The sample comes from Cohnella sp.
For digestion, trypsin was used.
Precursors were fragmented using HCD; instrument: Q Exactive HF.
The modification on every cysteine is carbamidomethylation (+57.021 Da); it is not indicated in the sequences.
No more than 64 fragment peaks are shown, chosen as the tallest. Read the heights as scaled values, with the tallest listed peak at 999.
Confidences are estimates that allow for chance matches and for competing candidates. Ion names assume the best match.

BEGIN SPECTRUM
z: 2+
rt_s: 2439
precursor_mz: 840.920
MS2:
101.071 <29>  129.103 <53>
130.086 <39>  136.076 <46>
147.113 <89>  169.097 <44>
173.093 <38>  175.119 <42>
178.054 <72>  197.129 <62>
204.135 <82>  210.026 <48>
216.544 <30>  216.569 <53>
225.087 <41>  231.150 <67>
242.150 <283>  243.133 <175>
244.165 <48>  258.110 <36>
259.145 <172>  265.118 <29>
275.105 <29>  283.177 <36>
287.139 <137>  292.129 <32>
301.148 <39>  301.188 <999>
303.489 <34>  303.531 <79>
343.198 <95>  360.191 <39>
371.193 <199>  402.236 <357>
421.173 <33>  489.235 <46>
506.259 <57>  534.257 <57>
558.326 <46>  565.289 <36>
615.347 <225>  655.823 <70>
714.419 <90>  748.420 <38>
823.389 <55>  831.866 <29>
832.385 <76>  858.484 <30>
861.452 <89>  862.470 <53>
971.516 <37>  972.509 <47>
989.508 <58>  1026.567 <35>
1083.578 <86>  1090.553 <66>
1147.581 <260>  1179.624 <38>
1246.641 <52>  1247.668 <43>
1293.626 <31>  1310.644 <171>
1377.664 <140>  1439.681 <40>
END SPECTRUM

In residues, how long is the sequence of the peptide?
Its length is 17 residues.

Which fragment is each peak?
y3+	301.19
y4+	402.24
b3+	242.15
y12+	1147.58
y7+	615.35
b4+	371.19
internal LE	243.13
y13+	1310.64
a4+	343.20
y8+	714.42
y9+	861.45
y1+	147.11
y12-CH4SO+	1083.58
y2+	204.14
y13++	655.82
y11+	1090.55
y10+	989.51
b5+	534.26
a5+	506.26
y1-H2O+	129.10
y13-CH4SO+	1246.64
y6+	558.33
Imm-Y	136.08
y14+	1439.68
y1-NH3+	130.09
y12-H2O++	565.29
y3-H2O+	283.18
y11-CH4SO+	1026.57
y13-NH3+	1293.63
a2+	101.07

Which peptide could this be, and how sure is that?
GALEYGTQM[Oxidation]VGGVTPGK [0.99]

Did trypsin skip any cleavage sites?
Missed cleavages: none.

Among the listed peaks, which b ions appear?
b3, b4 and b5.

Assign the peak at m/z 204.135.
The peak at m/z 204.135 is assigned to y2+, which represents the last 2 residues (GK), charge 1+.